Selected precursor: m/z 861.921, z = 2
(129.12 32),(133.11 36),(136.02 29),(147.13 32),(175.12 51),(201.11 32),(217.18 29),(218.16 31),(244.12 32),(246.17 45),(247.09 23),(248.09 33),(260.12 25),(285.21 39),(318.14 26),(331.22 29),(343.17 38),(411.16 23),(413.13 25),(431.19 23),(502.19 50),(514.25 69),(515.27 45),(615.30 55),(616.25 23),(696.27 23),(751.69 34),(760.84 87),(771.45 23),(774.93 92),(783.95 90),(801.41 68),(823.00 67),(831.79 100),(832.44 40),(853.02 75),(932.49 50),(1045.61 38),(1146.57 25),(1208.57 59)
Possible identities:
1. LSC(cam)SETLMGELGNIAK: 0.99
Mods: carbamidomethylation on C3 | Chemical formula: C71H123N19O26S2 | Theoretical neutral mass: 1721.8328 Da | Intensity explained: 34% | Bond coverage: 10 of 15 | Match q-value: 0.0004 | Protein: Guanine deaminase (GDA, Q9Y2T3) | Position in protein: 216-231 | Protein's organism: Homo sapiens | Precursor neutral mass: 1721.827 Da | Specificity: one end was not made by the enzyme | Order taken from the database: L1-S2, C3-E5, G9-E10, G12-N13
Explained peaks:
m/z 129.12: y1-H2O
m/z 147.13: y1
m/z 201.11: b2
m/z 218.16: y2
m/z 331.22: y3
m/z 343.17: b3-H2O
m/z 431.19: b4-NH3
m/z 502.19: y5
m/z 615.30: y6
m/z 616.25: y6 M+1
m/z 801.41: y8
m/z 853.02: prec-H2O^2
m/z 932.49: y9
m/z 1045.61: y10
m/z 1146.57: y11

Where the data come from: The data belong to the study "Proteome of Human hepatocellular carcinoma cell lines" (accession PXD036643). Sample: Homo sapiens. Conditions of this sample: run type: fraction series; strain: HCCLM3; material: cultured cells; health: hepatocellular carcinoma; medium: DMEM with 10% fetal bovine serum; extract: whole-cell lysate tryptic peptides, high-pH reversed-phase fractionated; fraction: 5. Peptides were produced with trypsin as the protease. MS2 spectra: HCD, acquired on Q Exactive HF. MS2 resolution: low (0.5 m/z tolerance).